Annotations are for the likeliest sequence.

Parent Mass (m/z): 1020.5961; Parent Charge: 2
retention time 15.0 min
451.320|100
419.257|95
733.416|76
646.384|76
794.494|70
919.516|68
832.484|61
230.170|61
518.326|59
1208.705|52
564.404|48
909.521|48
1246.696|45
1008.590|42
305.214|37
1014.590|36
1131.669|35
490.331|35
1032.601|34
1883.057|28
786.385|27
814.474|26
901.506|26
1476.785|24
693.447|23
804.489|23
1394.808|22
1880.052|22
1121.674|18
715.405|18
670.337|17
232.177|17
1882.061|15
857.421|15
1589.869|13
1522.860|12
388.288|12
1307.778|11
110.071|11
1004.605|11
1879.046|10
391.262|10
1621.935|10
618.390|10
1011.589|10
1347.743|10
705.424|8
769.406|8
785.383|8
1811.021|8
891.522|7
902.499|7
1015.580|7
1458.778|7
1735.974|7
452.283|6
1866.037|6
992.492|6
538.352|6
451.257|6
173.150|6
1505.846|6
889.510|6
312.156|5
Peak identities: 451.320: y1 +K(+304.21), 564.404: y2 +L, 693.447: y3 +E, 794.494: y4 +T, 909.521: y5 +D, 1008.590: y6 +V, 1121.674: y7 +I, 1208.705: y8 +S, 1307.778: y9 +V, 1394.808: y10 +S, 1522.860: y11 +Q, 1621.935: y12 +V, 419.257: b1 +(+304.21)-N, 518.326: b2 +V, 646.384: b3 +Q, 733.416: b4 +S, 832.484: b5 +V, 919.516: b6 +S, 1032.601: b7 +I, 1131.669: b8 +V, 1246.696: b9 +D, 1347.743: b10 +T, 1476.785: b11 +E, 1589.869: b12 +L, 1505.846: y11-NH3, 715.405: b4-H2O, 814.474: b5-H2O, 901.506: b6-H2O, 902.499: b6-NH3, 1014.590: b7-H2O, 1015.580: b7-NH3, 1458.778: b11-H2O, 391.262: a1, 490.331: a2, 618.390: a3, 705.424: a4, 804.489: a5, 891.522: a6, 1004.605: a7, 1011.589: precursor-H2O++, 305.214: whole tag
Assignment: (+304.21)-NVQSVSIVDTELK(+304.21), 99%
Modifications: a TMTpro tag on the N-terminus and a TMTpro tag on K13
Mass error: +0.8 ppm
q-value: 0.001
From protein: Pachytene checkpoint protein 2 homolog (Trip13, Q3UA06)
Observed mass: 2039.178 Da
Order not shown by the fragments: none

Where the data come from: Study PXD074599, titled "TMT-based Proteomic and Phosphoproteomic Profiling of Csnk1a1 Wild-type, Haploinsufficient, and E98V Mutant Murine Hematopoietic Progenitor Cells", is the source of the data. Species sampled: Mus musculus. The study profiles the proteome and phosphoproteome of murine hematopoietic progenitor cells carrying different Csnk1a1 genotypes: wild type, heterozygous floxed, Cre-excised haploinsufficient (modelling del(5q) MDS) and the E98V point mutant. All genotypes were multiplexed with TMTpro 16-plex labelling, and the pooled peptides were high-pH fractionated, with phosphopeptides enriched for the phosphoproteome. Recorded for this sample: material: hematopoietic progenitor cells; extract: total proteome; mixed genotypes: Csnk1a1 wild type, heterozygous floxed, haploinsufficient, E98V mutant; fraction: 28. Proteolytic enzyme: trypsin. These are HCD spectra acquired on Orbitrap Exploris 480.